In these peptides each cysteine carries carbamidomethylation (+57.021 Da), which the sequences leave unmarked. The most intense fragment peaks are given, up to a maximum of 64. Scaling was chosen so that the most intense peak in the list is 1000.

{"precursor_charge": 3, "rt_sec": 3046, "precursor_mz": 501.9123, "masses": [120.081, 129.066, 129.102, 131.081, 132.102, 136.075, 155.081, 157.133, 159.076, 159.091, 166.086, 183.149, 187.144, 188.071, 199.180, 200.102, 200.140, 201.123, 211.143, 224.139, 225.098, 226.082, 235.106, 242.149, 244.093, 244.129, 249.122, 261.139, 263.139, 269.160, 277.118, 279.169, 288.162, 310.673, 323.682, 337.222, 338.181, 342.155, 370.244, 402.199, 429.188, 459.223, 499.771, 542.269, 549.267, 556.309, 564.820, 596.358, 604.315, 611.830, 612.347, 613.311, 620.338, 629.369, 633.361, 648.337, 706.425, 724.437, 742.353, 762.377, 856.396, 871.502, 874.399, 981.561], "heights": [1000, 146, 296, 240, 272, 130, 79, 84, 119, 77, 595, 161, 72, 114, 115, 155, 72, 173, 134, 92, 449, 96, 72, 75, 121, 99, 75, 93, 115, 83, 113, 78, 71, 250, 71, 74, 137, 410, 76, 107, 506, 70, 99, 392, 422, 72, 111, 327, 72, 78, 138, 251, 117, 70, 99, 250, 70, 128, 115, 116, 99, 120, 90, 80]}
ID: SAKDFVNEAISHW
Confidence: 99%
Lower-ranked matches: n/a
Calculated mass: 1502.7154 Da
Precursor mass error: -0.2 ppm
Explained intensity: 52%
From protein: 5-cytosine rRNA methyltransferase NSUN4 (NSUN4, Q96CB9)
Organism: Homo sapiens
Observed mass: 1502.715 Da
Peaks accounted for:
immonium F 120.081
a2 131.081
b2 159.076
immonium W 159.091
internal AK 200.140
internal IS 201.123
internal SH 225.098
internal NE-H2O 226.082
internal NE 244.093
internal KD 244.129
b3-H2O 269.160
internal ISH 338.181
y2 342.155
b4 402.199
y3 429.188
y4 542.269
b5 549.267
y5 613.311
a6 620.338
b6 648.337
y6 742.353
b7 762.377
y7 856.396
b8-NH3 874.399

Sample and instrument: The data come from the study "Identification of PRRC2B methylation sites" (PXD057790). Organism: Homo sapiens. The study asks whether arginines in the RG-rich regions of the human RNA-binding protein PRRC2B are methylated. HA-tagged PRRC2B was immunoprecipitated from transfected HEK 293T cells, digested with chymotrypsin and analysed by LC-MS/MS to map methylated arginines. Experimental condition: strain: HEK 293T; extract: chymotrypsin digest. Proteins were subjected to digestion with chymotrypsin. MS instrument: Q Exactive | fragmentation: HCD.